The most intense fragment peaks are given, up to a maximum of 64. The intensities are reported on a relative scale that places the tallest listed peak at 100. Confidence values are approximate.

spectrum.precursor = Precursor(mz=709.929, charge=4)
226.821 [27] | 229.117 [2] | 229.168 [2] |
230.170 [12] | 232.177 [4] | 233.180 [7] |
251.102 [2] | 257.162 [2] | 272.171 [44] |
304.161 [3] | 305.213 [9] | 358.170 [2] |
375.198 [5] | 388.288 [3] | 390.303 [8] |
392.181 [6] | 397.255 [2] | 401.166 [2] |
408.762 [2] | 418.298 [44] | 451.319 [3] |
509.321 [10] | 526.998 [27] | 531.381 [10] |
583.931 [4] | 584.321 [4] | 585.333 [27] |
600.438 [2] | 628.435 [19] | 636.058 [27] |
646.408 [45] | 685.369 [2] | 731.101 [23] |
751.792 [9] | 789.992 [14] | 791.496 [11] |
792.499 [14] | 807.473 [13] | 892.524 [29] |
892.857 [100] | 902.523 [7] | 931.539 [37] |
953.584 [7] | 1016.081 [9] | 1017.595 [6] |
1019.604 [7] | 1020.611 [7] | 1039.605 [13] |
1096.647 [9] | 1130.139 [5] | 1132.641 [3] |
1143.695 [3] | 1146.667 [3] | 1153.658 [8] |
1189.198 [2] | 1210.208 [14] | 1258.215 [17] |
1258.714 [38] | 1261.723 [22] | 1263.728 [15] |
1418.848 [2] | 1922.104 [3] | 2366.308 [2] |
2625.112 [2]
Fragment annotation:
- LD internal, 229.12
- y2, 304.16
- tag ion, 305.21
- y3-NH3, 358.17
- y3, 375.20
- a1, 390.30
- DLGD internal, 401.17
- b1, 418.30
- y6++, 509.32
- y8+++, 527.00
- b2, 531.38
- y5, 585.33
- y11+++, 636.06
- b3, 646.41
- y14+++, 731.10
- y8++, 789.99
- b6, 931.54
- y11++, 953.58
- y13++, 1039.61
- b8, 1143.70
- y7, 1146.67
- y15++, 1153.66
- y16++, 1210.21
- b9, 1258.71
- precursor++, 1418.85
Best candidate: [TMTpro]-ILDLGDLVDK[TMTpro]EK[TMTpro]PLAER - 0.50; else [TMTpro]-ILDIGDLVDK[TMTpro]EK[TMTpro]PLAER - 0.50
I/L variants: identical fragment masses.

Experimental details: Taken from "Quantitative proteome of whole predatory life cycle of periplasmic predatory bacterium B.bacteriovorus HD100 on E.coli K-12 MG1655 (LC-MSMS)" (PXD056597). The sample derives from Bdellovibrio bacteriovorus HD100. The sample: strain: HD100 and K-12 MG1655; material: cell pellet; genotype: wild type; medium: Ca/HEPES buffer. Enzymatic digestion was performed using trypsin. Acquired on Orbitrap Fusion Lumos.